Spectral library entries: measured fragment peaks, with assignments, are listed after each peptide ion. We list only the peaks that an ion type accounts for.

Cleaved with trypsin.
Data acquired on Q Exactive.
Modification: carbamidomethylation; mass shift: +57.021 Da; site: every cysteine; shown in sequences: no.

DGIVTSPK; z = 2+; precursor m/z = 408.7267
226.154 10 y2-H2O
244.165 82 y2
258.145 13 a3
286.142 8 b3
331.197 32 y3
432.245 41 y4
531.314 100 y5
Estimated confidence: 99%